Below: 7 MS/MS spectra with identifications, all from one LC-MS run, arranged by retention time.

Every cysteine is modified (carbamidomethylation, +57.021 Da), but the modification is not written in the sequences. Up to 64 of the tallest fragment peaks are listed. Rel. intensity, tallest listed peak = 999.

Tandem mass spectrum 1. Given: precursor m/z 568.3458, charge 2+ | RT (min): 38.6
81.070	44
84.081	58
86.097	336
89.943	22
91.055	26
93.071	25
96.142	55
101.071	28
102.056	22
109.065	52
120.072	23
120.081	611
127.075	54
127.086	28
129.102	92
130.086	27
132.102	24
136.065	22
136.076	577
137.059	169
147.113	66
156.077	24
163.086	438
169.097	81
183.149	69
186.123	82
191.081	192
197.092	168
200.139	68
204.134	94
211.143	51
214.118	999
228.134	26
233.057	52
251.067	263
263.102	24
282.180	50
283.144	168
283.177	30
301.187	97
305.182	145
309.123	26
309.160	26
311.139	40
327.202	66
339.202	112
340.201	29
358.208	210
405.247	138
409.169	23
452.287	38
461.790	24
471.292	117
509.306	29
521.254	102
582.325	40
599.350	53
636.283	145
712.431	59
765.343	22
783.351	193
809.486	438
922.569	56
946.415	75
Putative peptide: VNLPIQLGPGK
Confidence in the match: 99%
Monoisotopic mass: 1134.6761 Da | Intensity explained: 49%
Labelled peaks:
81.070	44	unknown
84.081	58	imm K-NH3
86.097	336	imm L/I
89.943	22	unknown
91.055	26	unknown
93.071	25	unknown
96.142	55	unknown
101.071	28	imm Q
102.056	22	unknown
109.065	52	unknown
120.072	23	unknown
120.081	611	unknown
127.075	54	unknown
127.086	28	unknown
129.102	92	y1-H2O
130.086	27	y1-NH3
132.102	24	unknown
136.065	22	unknown
136.076	577	unknown
137.059	169	unknown
147.113	66	y1
156.077	24	unknown
163.086	438	unknown
169.097	81	unknown
183.149	69	LP-CO internal
186.123	82	a2
191.081	192	unknown
197.092	168	b2-NH3
200.139	68	NL-CO internal
204.134	94	y2
211.143	51	LP internal
214.118	999	b2
228.134	26	NL internal
233.057	52	unknown
251.067	263	unknown
263.102	24	unknown
282.180	50	unknown
283.144	168	unknown
283.177	30	y3-H2O
301.187	97	y3
305.182	145	unknown
309.123	26	unknown
309.160	26	unknown
311.139	40	unknown
327.202	66	b3
339.202	112	PIQ internal
340.201	29	unknown
358.208	210	y4
405.247	138	y8(2+)
409.169	23	unknown
452.287	38	LPIQ internal
461.790	24	y9(2+)
471.292	117	y5
509.306	29	PIQLG internal
521.254	102	unknown
582.325	40	y6-NH3
599.350	53	y6
636.283	145	unknown
712.431	59	y7
765.343	22	unknown
783.351	193	unknown
809.486	438	y8
922.569	56	y9
946.415	75	unknown

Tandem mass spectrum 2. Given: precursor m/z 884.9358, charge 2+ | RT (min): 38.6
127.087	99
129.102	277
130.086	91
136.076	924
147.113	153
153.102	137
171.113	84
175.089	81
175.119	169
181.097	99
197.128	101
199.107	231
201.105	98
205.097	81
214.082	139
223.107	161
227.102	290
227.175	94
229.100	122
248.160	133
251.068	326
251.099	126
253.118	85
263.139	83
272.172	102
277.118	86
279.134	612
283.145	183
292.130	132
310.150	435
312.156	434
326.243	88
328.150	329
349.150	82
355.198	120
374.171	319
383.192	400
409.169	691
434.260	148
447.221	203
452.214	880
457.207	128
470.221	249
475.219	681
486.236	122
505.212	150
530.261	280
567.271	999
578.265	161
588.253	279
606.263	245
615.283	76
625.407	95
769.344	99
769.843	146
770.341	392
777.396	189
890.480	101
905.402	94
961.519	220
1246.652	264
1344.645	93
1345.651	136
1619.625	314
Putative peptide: GSSYQGDIAIDDISVTK
Confidence in the match: 90%
Monoisotopic mass: 1767.8527 Da | Intensity explained: 18%
Labelled peaks:
127.087	99	unknown
129.102	277	y1-H2O
130.086	91	y1-NH3
136.076	924	imm Y
147.113	153	y1
153.102	137	unknown
171.113	84	unknown
175.089	81	unknown
175.119	169	unknown
181.097	99	unknown
197.128	101	unknown
199.107	231	unknown
201.105	98	unknown
205.097	81	unknown
214.082	139	b3-H2O
223.107	161	unknown
227.102	290	unknown
227.175	94	unknown
229.100	122	unknown
248.160	133	y2
251.068	326	unknown
251.099	126	unknown
253.118	85	unknown
263.139	83	unknown
272.172	102	unknown
277.118	86	unknown
279.134	612	unknown
283.145	183	unknown
292.130	132	unknown
310.150	435	unknown
312.156	434	unknown
326.243	88	unknown
328.150	329	unknown
349.150	82	unknown
355.198	120	unknown
374.171	319	unknown
383.192	400	unknown
409.169	691	unknown
434.260	148	y4
447.221	203	unknown
452.214	880	unknown
457.207	128	unknown
470.221	249	unknown
475.219	681	unknown
486.236	122	unknown
505.212	150	unknown
530.261	280	unknown
567.271	999	unknown
578.265	161	unknown
588.253	279	unknown
606.263	245	unknown
615.283	76	unknown
625.407	95	unknown
769.344	99	unknown
769.843	146	unknown
770.341	392	unknown
777.396	189	y7
890.480	101	y8
905.402	94	unknown
961.519	220	y9
1246.652	264	y12
1344.645	93	unknown
1345.651	136	unknown
1619.625	314	unknown

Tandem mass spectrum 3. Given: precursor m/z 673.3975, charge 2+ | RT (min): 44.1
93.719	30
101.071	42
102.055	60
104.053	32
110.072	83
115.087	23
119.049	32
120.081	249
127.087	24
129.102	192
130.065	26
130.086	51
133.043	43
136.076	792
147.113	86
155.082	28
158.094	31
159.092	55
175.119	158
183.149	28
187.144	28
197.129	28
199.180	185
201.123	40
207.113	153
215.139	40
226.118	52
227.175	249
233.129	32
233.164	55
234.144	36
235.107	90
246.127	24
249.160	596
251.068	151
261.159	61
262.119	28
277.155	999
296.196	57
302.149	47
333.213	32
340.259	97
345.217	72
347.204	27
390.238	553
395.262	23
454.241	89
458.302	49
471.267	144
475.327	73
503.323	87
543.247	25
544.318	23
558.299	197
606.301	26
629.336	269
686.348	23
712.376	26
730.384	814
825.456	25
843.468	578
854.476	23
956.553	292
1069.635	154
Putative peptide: YLLLITASPQAR
Confidence in the match: 99%
Monoisotopic mass: 1344.7765 Da | Intensity explained: 76%
Labelled peaks:
93.719	30	unknown
101.071	42	imm Q
102.055	60	unknown
104.053	32	unknown
110.072	83	unknown
115.087	23	unknown
119.049	32	unknown
120.081	249	unknown
127.087	24	unknown
129.102	192	unknown
130.065	26	unknown
130.086	51	unknown
133.043	43	unknown
136.076	792	imm Y
147.113	86	unknown
155.082	28	unknown
158.094	31	y1-NH3
159.092	55	unknown
175.119	158	y1
183.149	28	unknown
187.144	28	IT-CO internal
197.129	28	IT-H2O internal
199.180	185	LL-CO internal
201.123	40	unknown
207.113	153	unknown
215.139	40	IT internal
226.118	52	PQ internal
227.175	249	LL internal
233.129	32	unknown
233.164	55	unknown
234.144	36	unknown
235.107	90	unknown
246.127	24	unknown
249.160	596	a2
251.068	151	unknown
261.159	61	unknown
262.119	28	unknown
277.155	999	b2
296.196	57	unknown
302.149	47	unknown
333.213	32	unknown
340.259	97	LLL internal
345.217	72	unknown
347.204	27	unknown
390.238	553	b3
395.262	23	unknown
454.241	89	y4-NH3
458.302	49	unknown
471.267	144	y4
475.327	73	a4
503.323	87	b4
543.247	25	unknown
544.318	23	unknown
558.299	197	y5
606.301	26	unknown
629.336	269	y6
686.348	23	unknown
712.376	26	y7-H2O
730.384	814	y7
825.456	25	y8-H2O
843.468	578	y8
854.476	23	unknown
956.553	292	y9
1069.635	154	y10

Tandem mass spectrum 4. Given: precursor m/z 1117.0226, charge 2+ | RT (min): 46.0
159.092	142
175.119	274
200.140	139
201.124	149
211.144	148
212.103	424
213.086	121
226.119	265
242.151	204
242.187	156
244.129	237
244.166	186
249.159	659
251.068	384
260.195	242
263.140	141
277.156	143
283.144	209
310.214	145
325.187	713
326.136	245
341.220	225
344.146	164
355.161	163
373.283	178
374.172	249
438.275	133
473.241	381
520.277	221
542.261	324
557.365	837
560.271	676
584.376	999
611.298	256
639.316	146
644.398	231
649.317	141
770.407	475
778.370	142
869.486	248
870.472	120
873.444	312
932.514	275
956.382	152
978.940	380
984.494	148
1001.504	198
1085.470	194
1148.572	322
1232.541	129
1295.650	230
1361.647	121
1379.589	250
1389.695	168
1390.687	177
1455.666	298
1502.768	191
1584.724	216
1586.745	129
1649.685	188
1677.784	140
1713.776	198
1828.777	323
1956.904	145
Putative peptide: YIKDEECFFQCEPNLIK
Confidence in the match: 99%
Monoisotopic mass: 2232.0231 Da | Intensity explained: 45%
Labelled peaks:
159.092	142	unknown
175.119	274	unknown
200.140	139	unknown
201.124	149	unknown
211.144	148	unknown
212.103	424	unknown
213.086	121	unknown
226.119	265	unknown
242.151	204	unknown
242.187	156	y2-H2O
244.129	237	unknown
244.166	186	unknown
249.159	659	a2
251.068	384	unknown
260.195	242	y2
263.140	141	unknown
277.156	143	b2
283.144	209	unknown
310.214	145	unknown
325.187	713	PNL internal
326.136	245	unknown
341.220	225	NLI internal
344.146	164	unknown
355.161	163	unknown
373.283	178	y3
374.172	249	unknown
438.275	133	PNLI internal
473.241	381	unknown
520.277	221	b4
542.261	324	unknown
557.365	837	unknown
560.271	676	unknown
584.376	999	y5
611.298	256	unknown
639.316	146	y10-H2O(2+)
644.398	231	unknown
649.317	141	b5
770.407	475	unknown
778.370	142	b6
869.486	248	unknown
870.472	120	unknown
873.444	312	y7
932.514	275	unknown
956.382	152	unknown
978.940	380	y15(2+)
984.494	148	y8-NH3
1001.504	198	y8
1085.470	194	b8
1148.572	322	y9
1232.541	129	b9
1295.650	230	y10
1361.647	121	unknown
1379.589	250	unknown
1389.695	168	unknown
1390.687	177	unknown
1455.666	298	y11
1502.768	191	unknown
1584.724	216	y12
1586.745	129	unknown
1649.685	188	b12
1677.784	140	unknown
1713.776	198	y13
1828.777	323	y14
1956.904	145	y15

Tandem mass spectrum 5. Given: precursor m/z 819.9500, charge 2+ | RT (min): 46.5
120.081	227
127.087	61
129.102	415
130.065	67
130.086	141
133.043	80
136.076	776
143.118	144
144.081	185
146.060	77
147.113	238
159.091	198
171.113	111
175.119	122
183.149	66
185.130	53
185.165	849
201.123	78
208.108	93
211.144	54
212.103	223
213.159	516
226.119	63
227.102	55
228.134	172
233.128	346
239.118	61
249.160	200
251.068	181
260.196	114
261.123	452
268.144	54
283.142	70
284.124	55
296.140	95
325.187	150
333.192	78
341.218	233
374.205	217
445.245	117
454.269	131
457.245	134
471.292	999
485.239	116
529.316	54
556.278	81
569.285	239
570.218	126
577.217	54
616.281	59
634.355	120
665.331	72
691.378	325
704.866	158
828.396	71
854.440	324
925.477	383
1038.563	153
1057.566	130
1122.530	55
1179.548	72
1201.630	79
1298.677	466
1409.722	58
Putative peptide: IVQPYIAYGYPNLK
Confidence in the match: 99%
Monoisotopic mass: 1637.8817 Da | Intensity explained: 68%
Labelled peaks:
120.081	227	unknown
127.087	61	unknown
129.102	415	y1-H2O
130.065	67	unknown
130.086	141	y1-NH3
133.043	80	unknown
136.076	776	imm Y
143.118	144	unknown
144.081	185	unknown
146.060	77	unknown
147.113	238	y1
159.091	198	unknown
171.113	111	unknown
175.119	122	unknown
183.149	66	unknown
185.130	53	IA internal
185.165	849	a2
201.123	78	unknown
208.108	93	unknown
211.144	54	unknown
212.103	223	PN internal
213.159	516	b2
226.119	63	QP internal
227.102	55	unknown
228.134	172	VQ internal
233.128	346	PY-CO internal
239.118	61	unknown
249.160	200	unknown
251.068	181	unknown
260.196	114	y2
261.123	452	PY internal
268.144	54	unknown
283.142	70	unknown
284.124	55	unknown
296.140	95	unknown
325.187	150	VQP internal
333.192	78	unknown
341.218	233	b3
374.205	217	PYI internal
445.245	117	PYIA internal
454.269	131	y4-NH3
457.245	134	unknown
471.292	999	y4
485.239	116	unknown
529.316	54	unknown
556.278	81	unknown
569.285	239	unknown
570.218	126	unknown
577.217	54	unknown
616.281	59	unknown
634.355	120	y5
665.331	72	PYIAYG internal
691.378	325	y6
704.866	158	unknown
828.396	71	unknown
854.440	324	y7
925.477	383	y8
1038.563	153	y9
1057.566	130	unknown
1122.530	55	unknown
1179.548	72	unknown
1201.630	79	y10
1298.677	466	y11
1409.722	58	unknown

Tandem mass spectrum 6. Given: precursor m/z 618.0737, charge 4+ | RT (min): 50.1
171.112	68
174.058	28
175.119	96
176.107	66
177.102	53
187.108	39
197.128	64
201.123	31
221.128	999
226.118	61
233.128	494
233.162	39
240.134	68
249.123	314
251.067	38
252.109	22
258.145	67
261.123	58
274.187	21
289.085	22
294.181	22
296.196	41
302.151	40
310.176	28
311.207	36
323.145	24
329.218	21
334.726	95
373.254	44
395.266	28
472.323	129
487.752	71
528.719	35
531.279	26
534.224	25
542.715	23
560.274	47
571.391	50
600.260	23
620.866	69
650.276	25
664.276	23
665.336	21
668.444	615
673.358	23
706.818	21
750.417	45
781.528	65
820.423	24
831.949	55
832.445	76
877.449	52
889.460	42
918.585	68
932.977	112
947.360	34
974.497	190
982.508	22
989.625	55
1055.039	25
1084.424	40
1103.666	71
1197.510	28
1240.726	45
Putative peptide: TFLGSVSDYCVHNAHIPVVVVR
Confidence in the match: 99%
Monoisotopic mass: 2468.2634 Da | Intensity explained: 66%
Labelled peaks:
171.112	68	LG internal
174.058	28	unknown
175.119	96	y1
176.107	66	unknown
177.102	53	unknown
187.108	39	SV internal
197.128	64	PV internal
201.123	31	unknown
221.128	999	a2
226.118	61	unknown
233.128	494	unknown
233.162	39	unknown
240.134	68	LGS-H2O internal
249.123	314	b2
251.067	38	unknown
252.109	22	HN internal
258.145	67	LGS internal
261.123	58	unknown
274.187	21	y2
289.085	22	unknown
294.181	22	unknown
296.196	41	PVV internal
302.151	40	unknown
310.176	28	unknown
311.207	36	unknown
323.145	24	HNA internal
329.218	21	unknown
334.726	95	y6(2+)
373.254	44	y3
395.266	28	PVVV internal
472.323	129	y4
487.752	71	unknown
528.719	35	unknown
531.279	26	unknown
534.224	25	unknown
542.715	23	unknown
560.274	47	unknown
571.391	50	y5
600.260	23	unknown
620.866	69	y11(2+)
650.276	25	unknown
664.276	23	unknown
665.336	21	unknown
668.444	615	y6
673.358	23	unknown
706.818	21	unknown
750.417	45	y13(2+)
781.528	65	y7
820.423	24	unknown
831.949	55	y14(2+)
832.445	76	y14(2+) isotope
877.449	52	unknown
889.460	42	y15(2+)
918.585	68	y8
932.977	112	y16(2+)
947.360	34	unknown
974.497	190	unknown
982.508	22	y17(2+)
989.625	55	y9
1055.039	25	unknown
1084.424	40	unknown
1103.666	71	y10
1197.510	28	unknown
1240.726	45	y11

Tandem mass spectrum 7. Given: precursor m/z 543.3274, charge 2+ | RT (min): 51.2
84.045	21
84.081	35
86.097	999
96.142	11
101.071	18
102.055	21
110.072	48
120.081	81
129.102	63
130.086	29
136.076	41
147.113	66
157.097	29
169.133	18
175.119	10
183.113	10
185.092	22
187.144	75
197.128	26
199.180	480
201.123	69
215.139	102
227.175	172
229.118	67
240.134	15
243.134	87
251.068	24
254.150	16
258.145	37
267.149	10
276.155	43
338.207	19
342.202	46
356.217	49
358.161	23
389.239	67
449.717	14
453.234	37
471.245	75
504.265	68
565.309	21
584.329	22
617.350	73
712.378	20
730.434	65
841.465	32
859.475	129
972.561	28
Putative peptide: LLEILDLEK
Confidence in the match: 99%
Monoisotopic mass: 1084.6380 Da | Intensity explained: 84%
Labelled peaks:
84.045	21	imm E-H2O
84.081	35	imm K-NH3
86.097	999	imm L/I
96.142	11	unknown
101.071	18	unknown
102.055	21	imm E
110.072	48	unknown
120.081	81	unknown
129.102	63	y1-H2O
130.086	29	y1-NH3
136.076	41	unknown
147.113	66	y1
157.097	29	unknown
169.133	18	unknown
175.119	10	unknown
183.113	10	unknown
185.092	22	unknown
187.144	75	unknown
197.128	26	unknown
199.180	480	a2
201.123	69	LD-CO internal
215.139	102	LE-CO internal
227.175	172	b2
229.118	67	LD internal
240.134	15	unknown
243.134	87	LE internal
251.068	24	unknown
254.150	16	unknown
258.145	37	y2-H2O
267.149	10	unknown
276.155	43	y2
338.207	19	b3-H2O
342.202	46	ILD internal
356.217	49	b3
358.161	23	DLE internal
389.239	67	y3
449.717	14	unknown
453.234	37	unknown
471.245	75	EILD internal
504.265	68	y4
565.309	21	unknown
584.329	22	unknown
617.350	73	y5
712.378	20	unknown
730.434	65	y6
841.465	32	y7-H2O
859.475	129	y7
972.561	28	y8

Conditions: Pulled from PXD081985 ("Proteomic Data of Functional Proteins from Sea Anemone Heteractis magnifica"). Tissue lysed in urea buffer with protease inhibitors, 10 kDa ultrafiltration, TCEP reduction, iodoacetamide alkylation, acetone precipitation, trypsin digestion, C18 desalting; Easy-nanoLC 1200 with Q Exactive Plus, positive mode, HCD data-dependent acquisition. Experimental condition: organism: Heteractis magnifica; material: tentacle tissue. Digestion protease: trypsin. Ion dissociation was performed by HCD.